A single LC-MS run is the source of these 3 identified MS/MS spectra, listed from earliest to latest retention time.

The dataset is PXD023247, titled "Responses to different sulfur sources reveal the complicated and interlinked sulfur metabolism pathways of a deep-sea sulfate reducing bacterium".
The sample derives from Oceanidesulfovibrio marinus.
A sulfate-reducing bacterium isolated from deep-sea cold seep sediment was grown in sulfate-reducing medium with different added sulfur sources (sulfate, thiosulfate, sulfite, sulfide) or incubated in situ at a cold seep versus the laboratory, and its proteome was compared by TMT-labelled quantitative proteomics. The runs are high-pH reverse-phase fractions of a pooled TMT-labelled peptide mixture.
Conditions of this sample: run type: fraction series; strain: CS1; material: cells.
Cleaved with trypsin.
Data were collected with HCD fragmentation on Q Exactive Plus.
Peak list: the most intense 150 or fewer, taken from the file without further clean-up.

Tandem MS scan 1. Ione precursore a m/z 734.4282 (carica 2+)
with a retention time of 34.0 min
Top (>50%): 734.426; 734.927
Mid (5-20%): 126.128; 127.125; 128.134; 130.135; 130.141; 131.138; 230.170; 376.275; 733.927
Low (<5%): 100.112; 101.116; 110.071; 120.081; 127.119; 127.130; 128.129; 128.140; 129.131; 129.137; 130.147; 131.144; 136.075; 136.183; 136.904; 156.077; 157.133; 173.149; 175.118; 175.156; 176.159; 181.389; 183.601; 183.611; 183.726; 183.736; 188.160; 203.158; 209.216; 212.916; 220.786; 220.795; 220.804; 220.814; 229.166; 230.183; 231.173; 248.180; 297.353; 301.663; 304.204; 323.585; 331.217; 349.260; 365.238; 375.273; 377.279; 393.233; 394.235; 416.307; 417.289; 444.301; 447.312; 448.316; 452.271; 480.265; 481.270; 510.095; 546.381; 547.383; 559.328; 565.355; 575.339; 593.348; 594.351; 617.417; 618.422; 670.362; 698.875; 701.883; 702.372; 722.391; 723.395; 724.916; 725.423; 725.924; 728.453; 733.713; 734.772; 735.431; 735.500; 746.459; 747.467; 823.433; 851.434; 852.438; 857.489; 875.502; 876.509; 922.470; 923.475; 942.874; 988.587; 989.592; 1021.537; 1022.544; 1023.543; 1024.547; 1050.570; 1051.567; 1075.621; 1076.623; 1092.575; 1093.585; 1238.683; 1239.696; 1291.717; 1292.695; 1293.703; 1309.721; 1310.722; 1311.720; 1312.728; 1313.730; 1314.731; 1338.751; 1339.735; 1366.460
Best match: (tmt)-YSIEEAVAK(tmt)
Est. probability: 0.99
Share of listed intensity explained: 85%
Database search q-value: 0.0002
Measured neutral mass: 1466.842 Da
Residues whose order the peaks leave open: none
Peak identities: reporter ion = 126.128; reporter ion = 127.119; reporter ion = 127.125; reporter ion = 127.130; reporter ion = 128.129; reporter ion = 128.134; reporter ion = 128.140; reporter ion = 129.131; reporter ion = 129.137; reporter ion = 130.135; reporter ion = 130.141; reporter ion = 130.147; reporter ion = 131.138; reporter ion = 131.144; imm Y = 136.075; intact tag = 230.170; intact tag+i = 231.173; a1 = 365.238; y1 = 376.275; y1+i = 377.279; b1 = 393.233; b1+i = 394.235; y2 = 447.312; y2+i = 448.316; a2 = 452.271; b2 = 480.265; b2+i = 481.270; y3 = 546.381; y3+i = 547.383; a3 = 565.355; b3-18 = 575.339; b3 = 593.348; b3+i = 594.351; y4 = 617.417; y4+i = 618.422; b4 = 722.391; b4+i = 723.395; parent-18(2+) = 725.423; parent-18(2+)+i = 725.924; y5-18 = 728.453; parent(2+) = 734.426; parent(2+)+i = 734.927; parent(2+)+2i = 735.431; y5 = 746.459; y5+i = 747.467; a5 = 823.433; b5 = 851.434; b5+i = 852.438; y6-18 = 857.489; y6 = 875.502; y6+i = 876.509; b6 = 922.470; b6+i = 923.475; y7 = 988.587; y7+i = 989.592; b7 = 1021.537; b7+i = 1022.544; b7+2i = 1023.543; b7+3i = 1024.547; y8 = 1075.621; y8+i = 1076.623; b8 = 1092.575; b8+i = 1093.585

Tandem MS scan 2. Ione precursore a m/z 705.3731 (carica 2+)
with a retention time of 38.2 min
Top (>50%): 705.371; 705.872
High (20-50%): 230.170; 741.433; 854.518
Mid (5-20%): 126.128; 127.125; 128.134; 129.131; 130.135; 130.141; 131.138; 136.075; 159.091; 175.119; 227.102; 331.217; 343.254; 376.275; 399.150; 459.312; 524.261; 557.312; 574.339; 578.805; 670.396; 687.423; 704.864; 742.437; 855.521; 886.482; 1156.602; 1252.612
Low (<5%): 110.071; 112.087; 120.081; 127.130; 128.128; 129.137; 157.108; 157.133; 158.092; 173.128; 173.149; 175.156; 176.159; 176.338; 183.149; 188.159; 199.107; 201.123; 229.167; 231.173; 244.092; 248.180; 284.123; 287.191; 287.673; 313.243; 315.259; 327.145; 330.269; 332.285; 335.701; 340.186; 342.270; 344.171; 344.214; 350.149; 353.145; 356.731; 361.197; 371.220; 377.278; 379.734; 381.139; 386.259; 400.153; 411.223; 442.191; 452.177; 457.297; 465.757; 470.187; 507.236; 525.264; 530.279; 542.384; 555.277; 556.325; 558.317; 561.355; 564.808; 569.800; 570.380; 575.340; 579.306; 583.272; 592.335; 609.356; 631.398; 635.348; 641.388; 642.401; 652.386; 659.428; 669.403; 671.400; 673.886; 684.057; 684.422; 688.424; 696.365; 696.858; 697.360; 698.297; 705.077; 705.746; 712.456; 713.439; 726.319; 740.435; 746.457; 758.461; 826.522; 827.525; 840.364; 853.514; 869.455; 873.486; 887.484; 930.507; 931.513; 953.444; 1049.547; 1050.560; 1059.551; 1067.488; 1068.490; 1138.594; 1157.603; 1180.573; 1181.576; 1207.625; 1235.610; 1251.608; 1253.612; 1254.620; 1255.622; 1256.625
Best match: (tmt)-LNINSDYWR
Est. probability: 0.99
Share of listed intensity explained: 56%
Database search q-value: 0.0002
Measured neutral mass: 1408.732 Da
Residues whose order the peaks leave open: S5-D6
Peak identities: imm R-17 = 112.087; reporter ion = 126.128; reporter ion = 127.125; reporter ion = 127.130; reporter ion = 128.128; reporter ion = 128.134; reporter ion = 129.131; reporter ion = 129.137; reporter ion = 130.135; reporter ion = 130.141; reporter ion = 131.138; imm Y = 136.075; y1-18 = 157.108; y1-17 = 158.092; imm W = 159.091; y1 = 175.119; intact tag = 230.170; intact tag+i = 231.173; a1 = 315.259; b1 = 343.254; y2-17 = 344.171; y2 = 361.197; b2 = 457.297; y3-17 = 507.236; y3 = 524.261; y3+i = 525.264; a3 = 542.384; b3 = 570.380; b4 = 684.422; parent-18(2+) = 696.365; parent-17(2+) = 696.858; parent-17(2+)+i = 697.360; parent(2+) = 705.371; parent(2+)+i = 705.872; y5 = 726.319; y6 = 840.364; b6-17 = 869.455; b6 = 886.482; b6+i = 887.484; y7 = 953.444; b7 = 1049.547; y8 = 1067.488; y8+i = 1068.490

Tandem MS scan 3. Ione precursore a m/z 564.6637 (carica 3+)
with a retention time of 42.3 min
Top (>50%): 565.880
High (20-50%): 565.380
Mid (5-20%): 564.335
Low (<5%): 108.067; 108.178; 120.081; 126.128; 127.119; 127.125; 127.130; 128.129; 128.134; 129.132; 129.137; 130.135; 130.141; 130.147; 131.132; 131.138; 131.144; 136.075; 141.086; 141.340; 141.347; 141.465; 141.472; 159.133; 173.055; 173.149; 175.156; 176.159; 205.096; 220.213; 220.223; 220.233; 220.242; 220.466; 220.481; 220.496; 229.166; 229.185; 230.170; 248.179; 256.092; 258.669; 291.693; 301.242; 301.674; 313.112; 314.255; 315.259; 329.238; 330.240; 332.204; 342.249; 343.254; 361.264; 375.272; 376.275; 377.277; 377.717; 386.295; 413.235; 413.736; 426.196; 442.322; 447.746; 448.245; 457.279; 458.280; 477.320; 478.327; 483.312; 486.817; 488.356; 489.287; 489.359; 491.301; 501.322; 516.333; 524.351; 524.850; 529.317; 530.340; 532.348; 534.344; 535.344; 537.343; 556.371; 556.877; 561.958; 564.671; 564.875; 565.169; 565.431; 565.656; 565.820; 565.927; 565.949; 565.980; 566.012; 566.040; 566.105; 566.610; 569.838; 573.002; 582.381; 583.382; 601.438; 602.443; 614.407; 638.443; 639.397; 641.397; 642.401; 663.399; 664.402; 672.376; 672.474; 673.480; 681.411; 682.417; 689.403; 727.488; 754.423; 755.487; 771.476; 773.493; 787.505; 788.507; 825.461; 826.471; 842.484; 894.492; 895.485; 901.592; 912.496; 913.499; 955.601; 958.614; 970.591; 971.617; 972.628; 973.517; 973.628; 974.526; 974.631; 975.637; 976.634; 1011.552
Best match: (tmt)-VPGVGDASVFGTK(tmt)
Est. probability: 0.99
Share of listed intensity explained: 16%
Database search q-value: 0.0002
Measured neutral mass: 1690.969 Da
Residues whose order the peaks leave open: P2-G3
Peak identities: imm F = 120.081; reporter ion = 126.128; reporter ion = 127.119; reporter ion = 127.125; reporter ion = 127.130; reporter ion = 128.129; reporter ion = 128.134; reporter ion = 129.132; reporter ion = 129.137; reporter ion = 130.135; reporter ion = 130.141; reporter ion = 130.147; reporter ion = 131.132; reporter ion = 131.138; reporter ion = 131.144; intact tag = 230.170; y3-18(2+) = 258.669; a1 = 301.242; b1 = 329.238; b1+i = 330.240; y4-18(2+) = 332.204; y1 = 376.275; y1+i = 377.277; y2 = 477.320; y2+i = 478.327; b3 = 483.312; y3-18 = 516.333; y3 = 534.344; y3+i = 535.344; b4 = 582.381; b4+i = 583.382; b5 = 639.397; y4-18 = 663.399; y4-18+i = 664.402; y4 = 681.411; y4+i = 682.417; b6 = 754.423; b7 = 825.461; b7+i = 826.471; b8-18 = 894.492; b8 = 912.496; b8+i = 913.499; b9 = 1011.552